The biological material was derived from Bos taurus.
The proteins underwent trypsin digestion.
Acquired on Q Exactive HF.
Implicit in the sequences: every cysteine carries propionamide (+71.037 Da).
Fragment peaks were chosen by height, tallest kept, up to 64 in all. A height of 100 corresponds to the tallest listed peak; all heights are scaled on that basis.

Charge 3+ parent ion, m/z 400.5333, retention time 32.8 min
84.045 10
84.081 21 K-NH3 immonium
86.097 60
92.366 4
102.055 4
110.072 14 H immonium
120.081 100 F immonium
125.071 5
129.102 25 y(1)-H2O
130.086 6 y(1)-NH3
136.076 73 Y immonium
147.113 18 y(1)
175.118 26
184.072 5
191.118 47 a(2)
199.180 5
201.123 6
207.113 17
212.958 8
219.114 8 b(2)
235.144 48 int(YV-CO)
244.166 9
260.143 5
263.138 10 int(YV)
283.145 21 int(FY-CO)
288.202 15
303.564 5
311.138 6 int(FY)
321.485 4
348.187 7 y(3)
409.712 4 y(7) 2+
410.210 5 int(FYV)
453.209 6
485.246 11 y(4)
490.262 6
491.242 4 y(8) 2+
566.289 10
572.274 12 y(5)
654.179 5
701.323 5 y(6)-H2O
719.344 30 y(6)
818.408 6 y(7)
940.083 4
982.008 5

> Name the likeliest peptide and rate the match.
AFYVFSHNSK 0.99

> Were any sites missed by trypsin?
Zero missed sites.

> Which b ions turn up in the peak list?
b2.